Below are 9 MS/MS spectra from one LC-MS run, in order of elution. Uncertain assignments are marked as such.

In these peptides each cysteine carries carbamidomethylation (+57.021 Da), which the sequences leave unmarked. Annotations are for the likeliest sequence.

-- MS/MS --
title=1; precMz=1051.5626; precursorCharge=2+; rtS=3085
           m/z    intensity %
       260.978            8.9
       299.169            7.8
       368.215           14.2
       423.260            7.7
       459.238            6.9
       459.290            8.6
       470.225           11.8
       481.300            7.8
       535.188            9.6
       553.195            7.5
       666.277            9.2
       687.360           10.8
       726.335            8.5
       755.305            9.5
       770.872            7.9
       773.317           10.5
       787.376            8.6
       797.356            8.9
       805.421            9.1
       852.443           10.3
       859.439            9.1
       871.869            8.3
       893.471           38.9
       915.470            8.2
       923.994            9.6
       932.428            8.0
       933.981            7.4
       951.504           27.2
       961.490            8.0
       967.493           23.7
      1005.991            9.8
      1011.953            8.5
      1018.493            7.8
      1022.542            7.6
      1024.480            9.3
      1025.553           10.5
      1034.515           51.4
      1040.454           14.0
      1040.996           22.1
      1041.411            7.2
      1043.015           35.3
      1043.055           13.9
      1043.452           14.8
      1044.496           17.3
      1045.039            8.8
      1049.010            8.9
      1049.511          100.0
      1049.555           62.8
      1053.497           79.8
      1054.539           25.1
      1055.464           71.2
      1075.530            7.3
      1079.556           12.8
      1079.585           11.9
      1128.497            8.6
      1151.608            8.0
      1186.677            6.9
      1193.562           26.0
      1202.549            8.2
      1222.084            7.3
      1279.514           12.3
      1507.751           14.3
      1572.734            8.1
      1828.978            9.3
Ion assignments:
- 459.290: y4
- 967.493: y8
- 1151.608: y10 +AI
- 368.215: b3 +(+26)-IDL
- 481.300: b4 +I
- 852.443: b7 +QEN
- 951.504: b8 +V
- 1022.542: b9 +A
- 859.439: y15-NH3^2+
- 1043.055: precursor-NH3^2+
First choice: (+26)-IDLIQENVAINQHEAIQK
Certainty: 35%

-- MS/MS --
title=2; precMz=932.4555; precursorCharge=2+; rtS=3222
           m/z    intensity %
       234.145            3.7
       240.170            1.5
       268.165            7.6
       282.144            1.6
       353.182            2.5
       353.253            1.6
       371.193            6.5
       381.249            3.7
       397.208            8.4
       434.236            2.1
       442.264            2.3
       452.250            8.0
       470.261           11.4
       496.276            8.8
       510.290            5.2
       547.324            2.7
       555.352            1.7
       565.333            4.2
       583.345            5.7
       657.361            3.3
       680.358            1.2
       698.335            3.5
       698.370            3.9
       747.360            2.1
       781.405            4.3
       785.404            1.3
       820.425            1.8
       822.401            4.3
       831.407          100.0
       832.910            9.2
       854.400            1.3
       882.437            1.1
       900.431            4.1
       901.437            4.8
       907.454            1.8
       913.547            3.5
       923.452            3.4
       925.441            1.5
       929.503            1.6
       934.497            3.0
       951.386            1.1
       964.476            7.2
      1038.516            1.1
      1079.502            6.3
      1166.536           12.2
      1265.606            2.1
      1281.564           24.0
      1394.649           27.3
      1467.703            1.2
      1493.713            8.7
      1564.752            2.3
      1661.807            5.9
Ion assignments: -
First choice: no reliable match

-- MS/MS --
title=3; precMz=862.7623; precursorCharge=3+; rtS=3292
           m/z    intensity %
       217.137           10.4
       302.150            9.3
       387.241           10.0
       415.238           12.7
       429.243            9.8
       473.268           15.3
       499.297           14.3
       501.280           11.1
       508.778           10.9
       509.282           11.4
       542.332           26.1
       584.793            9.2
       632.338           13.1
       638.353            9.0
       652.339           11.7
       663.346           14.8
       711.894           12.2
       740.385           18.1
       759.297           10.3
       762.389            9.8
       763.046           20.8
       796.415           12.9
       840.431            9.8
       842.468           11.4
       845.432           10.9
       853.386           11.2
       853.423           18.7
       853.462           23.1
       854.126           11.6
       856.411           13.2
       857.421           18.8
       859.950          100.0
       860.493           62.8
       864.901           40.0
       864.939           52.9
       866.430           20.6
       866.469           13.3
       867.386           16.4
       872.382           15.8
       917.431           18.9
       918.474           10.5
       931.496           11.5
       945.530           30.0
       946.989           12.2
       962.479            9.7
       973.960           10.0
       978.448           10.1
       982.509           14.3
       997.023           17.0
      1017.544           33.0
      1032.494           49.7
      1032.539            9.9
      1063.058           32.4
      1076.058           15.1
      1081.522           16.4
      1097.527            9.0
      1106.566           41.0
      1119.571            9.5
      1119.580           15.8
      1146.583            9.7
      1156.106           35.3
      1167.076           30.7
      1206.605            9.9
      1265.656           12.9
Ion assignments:
- 945.530: y8
- 473.268: y8^2+
- 1032.539: y9 +S
- 762.389: y13^2+
- 997.023: y17^2+
- 982.509: b17-H2O^2+
First choice: YSDN(deam)LLEQVEKYASARLENQSK
Certainty: 25%

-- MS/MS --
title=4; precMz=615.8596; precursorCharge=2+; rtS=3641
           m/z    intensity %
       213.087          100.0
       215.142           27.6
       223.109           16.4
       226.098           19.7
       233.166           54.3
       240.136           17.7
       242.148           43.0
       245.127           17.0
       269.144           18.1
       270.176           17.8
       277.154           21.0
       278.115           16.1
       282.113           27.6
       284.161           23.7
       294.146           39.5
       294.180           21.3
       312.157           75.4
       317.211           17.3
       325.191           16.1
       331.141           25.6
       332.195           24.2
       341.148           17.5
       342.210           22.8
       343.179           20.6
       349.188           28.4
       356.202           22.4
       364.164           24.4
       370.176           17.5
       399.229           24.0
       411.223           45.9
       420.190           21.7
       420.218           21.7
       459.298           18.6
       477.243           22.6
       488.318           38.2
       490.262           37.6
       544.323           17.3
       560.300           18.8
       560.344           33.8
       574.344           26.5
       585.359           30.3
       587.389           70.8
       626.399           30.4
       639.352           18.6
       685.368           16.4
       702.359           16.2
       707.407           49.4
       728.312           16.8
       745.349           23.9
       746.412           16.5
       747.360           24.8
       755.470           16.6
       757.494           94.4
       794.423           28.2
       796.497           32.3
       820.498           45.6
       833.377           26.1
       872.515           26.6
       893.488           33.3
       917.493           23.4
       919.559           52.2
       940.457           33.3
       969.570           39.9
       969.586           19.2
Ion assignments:
- 459.298: y5
- 560.344: y6 +T
- 707.407: y7 +F
- 820.498: y8 +I
- 919.559: y9 +V
- 213.087: b2 +(+26)-EG
- 312.157: b3 +V
- 411.223: b4 +V
- 294.146: b3-H2O
- 284.161: a3
First choice: (+26)-EGVVIFTGALAK
Certainty: 90%

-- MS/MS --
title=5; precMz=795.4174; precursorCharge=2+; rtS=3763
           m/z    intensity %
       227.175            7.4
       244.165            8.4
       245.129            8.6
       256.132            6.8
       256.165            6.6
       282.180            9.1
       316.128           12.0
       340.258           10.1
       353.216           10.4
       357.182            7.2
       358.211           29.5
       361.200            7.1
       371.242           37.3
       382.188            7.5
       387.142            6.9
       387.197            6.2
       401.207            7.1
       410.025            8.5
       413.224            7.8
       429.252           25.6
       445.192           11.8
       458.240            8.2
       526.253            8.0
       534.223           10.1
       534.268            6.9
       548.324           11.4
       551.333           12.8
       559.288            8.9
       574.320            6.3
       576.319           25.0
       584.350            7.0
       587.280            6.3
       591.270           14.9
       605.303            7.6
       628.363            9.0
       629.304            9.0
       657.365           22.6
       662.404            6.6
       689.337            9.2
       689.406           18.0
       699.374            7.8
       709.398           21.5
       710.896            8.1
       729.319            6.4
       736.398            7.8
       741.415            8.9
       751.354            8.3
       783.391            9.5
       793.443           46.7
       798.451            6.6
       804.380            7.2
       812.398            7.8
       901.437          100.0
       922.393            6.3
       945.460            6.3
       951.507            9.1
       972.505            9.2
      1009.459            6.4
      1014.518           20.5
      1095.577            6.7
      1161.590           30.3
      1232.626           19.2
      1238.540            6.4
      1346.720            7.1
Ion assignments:
- 804.380: y7
- 901.437: y8 +P
- 1014.518: y9 +L
- 1161.590: y10 +F
- 1232.626: y11 +A
- 245.129: b2 +PF
- 358.211: b3 +L
- 429.252: b4 +A
- 576.319: b5 +F
- 689.406: b6 +L
- 548.324: a5
First choice: PFLAFLPEVQSADR
Certainty: 90%

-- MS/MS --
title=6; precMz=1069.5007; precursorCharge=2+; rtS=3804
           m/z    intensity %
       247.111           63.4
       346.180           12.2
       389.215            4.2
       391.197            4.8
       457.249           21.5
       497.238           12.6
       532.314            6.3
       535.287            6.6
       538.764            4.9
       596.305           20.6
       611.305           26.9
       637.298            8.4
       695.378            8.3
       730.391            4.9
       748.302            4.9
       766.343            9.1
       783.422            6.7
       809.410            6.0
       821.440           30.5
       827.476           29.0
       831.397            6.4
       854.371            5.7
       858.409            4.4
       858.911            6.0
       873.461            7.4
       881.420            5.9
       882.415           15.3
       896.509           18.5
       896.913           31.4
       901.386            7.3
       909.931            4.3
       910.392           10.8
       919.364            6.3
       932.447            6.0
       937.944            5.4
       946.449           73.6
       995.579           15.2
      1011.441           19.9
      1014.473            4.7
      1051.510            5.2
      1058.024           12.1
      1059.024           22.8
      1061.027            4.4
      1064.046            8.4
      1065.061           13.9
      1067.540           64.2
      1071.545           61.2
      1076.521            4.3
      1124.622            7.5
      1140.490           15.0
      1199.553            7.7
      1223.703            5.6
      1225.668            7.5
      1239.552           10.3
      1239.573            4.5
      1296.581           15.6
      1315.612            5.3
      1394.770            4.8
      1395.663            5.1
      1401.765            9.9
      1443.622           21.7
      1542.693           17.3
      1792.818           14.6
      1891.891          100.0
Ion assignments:
- 247.111: y2 +PM
- 346.180: y3 +V
- 901.386: y8
- 1014.473: y9 +I
- 1199.553: y11 +AN
- 1443.622: y13 +DE
- 1542.693: y14 +V
- 497.238: b4
- 596.305: b5 +V
- 695.378: b6 +V
- 831.397: b15^2+
- 1792.818: b16 +M
- 896.913: b16^2+
- 1891.891: b17 +V
- 946.449: b17^2+
First choice: YGLYVVDEANIETHGMVPM
Certainty: 99%

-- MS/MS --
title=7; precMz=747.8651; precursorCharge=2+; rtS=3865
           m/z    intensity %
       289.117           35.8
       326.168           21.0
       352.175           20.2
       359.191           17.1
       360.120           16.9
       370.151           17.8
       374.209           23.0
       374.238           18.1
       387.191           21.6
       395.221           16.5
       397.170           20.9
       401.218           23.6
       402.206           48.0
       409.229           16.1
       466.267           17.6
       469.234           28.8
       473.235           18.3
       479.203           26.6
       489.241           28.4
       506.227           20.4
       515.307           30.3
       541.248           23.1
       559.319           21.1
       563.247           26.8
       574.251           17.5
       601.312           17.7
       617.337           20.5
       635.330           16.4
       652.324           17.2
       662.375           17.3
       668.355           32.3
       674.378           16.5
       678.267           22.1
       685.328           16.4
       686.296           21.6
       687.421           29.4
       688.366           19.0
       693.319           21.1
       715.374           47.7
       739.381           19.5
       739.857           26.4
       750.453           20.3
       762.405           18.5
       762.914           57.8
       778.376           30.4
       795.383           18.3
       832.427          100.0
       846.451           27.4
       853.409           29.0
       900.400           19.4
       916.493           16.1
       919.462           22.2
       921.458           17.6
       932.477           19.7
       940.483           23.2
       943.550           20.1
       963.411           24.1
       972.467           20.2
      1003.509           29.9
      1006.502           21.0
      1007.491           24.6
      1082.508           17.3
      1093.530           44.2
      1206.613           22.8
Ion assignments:
- 832.427: y7
- 919.462: y8 +S
- 1006.502: y9 +S
- 1093.530: y10 +S
- 1206.613: y11 +L
- 289.117: b2 +(+26)-FD
- 402.206: b3 +L
- 489.241: b4 +S
- 359.191: y6-H2O^2+
- 652.324: y12-H2O^2+
- 374.209: a3
First choice: (+26)-FDLSSSPEANFVR
Certainty: 40%

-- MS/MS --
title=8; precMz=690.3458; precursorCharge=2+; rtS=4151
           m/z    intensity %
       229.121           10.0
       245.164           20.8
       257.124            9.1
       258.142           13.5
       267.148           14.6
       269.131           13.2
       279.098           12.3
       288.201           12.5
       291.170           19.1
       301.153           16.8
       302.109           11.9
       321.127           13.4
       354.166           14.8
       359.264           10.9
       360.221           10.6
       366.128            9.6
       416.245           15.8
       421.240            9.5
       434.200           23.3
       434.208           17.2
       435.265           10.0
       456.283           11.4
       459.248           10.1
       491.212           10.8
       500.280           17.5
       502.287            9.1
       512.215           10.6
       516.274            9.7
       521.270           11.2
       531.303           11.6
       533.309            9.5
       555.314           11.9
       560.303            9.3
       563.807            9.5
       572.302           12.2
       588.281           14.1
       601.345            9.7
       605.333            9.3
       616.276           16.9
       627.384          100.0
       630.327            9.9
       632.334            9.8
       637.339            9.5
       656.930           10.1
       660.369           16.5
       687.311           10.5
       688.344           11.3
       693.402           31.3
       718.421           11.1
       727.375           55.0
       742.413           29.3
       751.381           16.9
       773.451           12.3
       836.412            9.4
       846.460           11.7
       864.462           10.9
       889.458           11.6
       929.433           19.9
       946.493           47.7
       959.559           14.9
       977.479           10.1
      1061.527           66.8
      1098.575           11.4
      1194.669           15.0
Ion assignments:
- 627.384: y5
- 742.413: y6 +D
- 946.493: y8 +GF
- 1061.527: y9 +D
- 434.200: b3 +(ac)-LYD
- 491.212: b4 +G
- 301.153: b2-H2O
- 291.170: a2
First choice: (ac)-LYDGFDPILER
Certainty: 85%

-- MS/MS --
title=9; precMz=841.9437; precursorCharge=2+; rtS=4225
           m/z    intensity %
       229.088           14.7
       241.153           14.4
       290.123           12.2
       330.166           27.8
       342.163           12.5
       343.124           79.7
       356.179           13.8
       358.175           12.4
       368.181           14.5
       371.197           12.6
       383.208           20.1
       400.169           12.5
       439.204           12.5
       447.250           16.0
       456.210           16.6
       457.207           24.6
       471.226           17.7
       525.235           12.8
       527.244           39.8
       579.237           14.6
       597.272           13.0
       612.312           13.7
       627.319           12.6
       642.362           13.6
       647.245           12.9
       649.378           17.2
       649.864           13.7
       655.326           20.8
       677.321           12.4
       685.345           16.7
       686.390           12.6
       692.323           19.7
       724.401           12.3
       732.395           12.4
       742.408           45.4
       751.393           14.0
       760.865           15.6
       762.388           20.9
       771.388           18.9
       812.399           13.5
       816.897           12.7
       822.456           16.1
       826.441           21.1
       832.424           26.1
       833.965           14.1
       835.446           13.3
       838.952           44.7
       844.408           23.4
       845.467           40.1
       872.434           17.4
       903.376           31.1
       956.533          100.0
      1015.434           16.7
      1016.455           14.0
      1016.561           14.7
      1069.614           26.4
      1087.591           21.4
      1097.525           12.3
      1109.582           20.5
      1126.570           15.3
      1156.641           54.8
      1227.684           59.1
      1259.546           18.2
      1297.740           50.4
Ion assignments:
- 956.533: y8
- 1069.614: y9 +I
- 1156.641: y10 +S
- 1227.684: y11 +A
- 343.124: b3 +(ac)-DAN
- 456.210: b4 +L
- 527.244: b5 +A
- 742.408: y6-H2O
First choice: (ac)-DANLASIPVEELIEK
Certainty: 40%

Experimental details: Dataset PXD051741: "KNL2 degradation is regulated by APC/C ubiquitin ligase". Derived from Arabidopsis thaliana. Conditions of this sample: extract: IgG bead affinity purification, in-gel tryptic digest. The digesting enzyme was trypsin. Data were collected on maXis.